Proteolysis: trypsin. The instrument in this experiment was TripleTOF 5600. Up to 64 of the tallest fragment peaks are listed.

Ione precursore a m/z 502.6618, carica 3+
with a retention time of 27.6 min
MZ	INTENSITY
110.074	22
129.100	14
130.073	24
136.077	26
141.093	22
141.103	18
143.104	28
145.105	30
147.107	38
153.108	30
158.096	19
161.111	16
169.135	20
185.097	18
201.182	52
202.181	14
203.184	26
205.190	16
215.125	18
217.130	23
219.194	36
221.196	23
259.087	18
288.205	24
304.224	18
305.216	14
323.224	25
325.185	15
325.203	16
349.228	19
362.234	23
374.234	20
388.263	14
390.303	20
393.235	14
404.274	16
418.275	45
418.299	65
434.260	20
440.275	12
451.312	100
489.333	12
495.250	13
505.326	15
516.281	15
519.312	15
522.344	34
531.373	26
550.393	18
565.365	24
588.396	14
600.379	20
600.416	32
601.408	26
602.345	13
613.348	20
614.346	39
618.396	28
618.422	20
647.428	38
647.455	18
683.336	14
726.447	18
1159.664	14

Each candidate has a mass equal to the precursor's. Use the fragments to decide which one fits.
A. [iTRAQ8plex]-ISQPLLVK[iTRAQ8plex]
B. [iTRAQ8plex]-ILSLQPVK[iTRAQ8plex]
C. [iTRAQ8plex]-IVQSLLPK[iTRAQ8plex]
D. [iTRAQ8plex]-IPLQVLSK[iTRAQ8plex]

It's B: [iTRAQ8plex]-ILSLQPVK[iTRAQ8plex].

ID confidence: 99%
Ion assignments: y1 +K[iTRAQ8plex] 451.312 | y2 +V 550.393 | y3 +P 647.428 | y4++ +Q 388.263 | b1 +[iTRAQ8plex]-I 418.299 | b2 +L 531.373 | b3 +S 618.422 | b3-H2O 600.416 | a1 390.303 | int QPV 325.185 | cleaved tag 305.216